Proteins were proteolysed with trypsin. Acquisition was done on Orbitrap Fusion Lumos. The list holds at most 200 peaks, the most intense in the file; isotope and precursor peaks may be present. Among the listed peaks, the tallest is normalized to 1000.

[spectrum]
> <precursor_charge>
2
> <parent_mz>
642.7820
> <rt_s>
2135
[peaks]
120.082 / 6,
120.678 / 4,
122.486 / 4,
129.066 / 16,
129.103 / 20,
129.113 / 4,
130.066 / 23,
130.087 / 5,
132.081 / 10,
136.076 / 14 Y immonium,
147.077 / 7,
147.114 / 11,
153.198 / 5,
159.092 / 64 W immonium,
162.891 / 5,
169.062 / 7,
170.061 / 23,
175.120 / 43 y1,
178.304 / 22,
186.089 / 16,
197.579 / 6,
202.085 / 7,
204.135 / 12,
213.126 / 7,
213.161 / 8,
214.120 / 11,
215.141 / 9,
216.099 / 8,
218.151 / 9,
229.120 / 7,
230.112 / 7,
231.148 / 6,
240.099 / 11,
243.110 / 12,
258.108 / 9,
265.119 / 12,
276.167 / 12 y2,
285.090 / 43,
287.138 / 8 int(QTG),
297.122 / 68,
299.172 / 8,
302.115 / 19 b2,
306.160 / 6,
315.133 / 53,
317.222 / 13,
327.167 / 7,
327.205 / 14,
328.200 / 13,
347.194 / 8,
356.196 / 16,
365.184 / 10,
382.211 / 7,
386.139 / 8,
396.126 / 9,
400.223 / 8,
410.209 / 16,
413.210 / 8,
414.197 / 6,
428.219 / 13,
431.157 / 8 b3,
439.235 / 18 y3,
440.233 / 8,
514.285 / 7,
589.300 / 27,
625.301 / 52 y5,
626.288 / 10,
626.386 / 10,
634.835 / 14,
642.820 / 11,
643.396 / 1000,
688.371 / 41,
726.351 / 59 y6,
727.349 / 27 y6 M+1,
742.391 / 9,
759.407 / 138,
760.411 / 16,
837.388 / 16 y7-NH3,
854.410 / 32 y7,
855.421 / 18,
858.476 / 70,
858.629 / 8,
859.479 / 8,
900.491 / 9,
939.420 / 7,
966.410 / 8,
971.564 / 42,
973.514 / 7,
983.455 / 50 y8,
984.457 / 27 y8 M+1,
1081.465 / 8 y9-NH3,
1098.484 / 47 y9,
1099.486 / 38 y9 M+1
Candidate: WDEQTGEYTR
Conf.: confident
Modifications: none; Molecular formula: C55H77N15O21; Calculated mass: 1283.5418 Da; Precursor error: +5.9 ppm; Matched intensity: 20%; Bond coverage: 8 of 9; Measured neutral mass: 1283.549 Da; Residues whose order the peaks leave open: G6-E7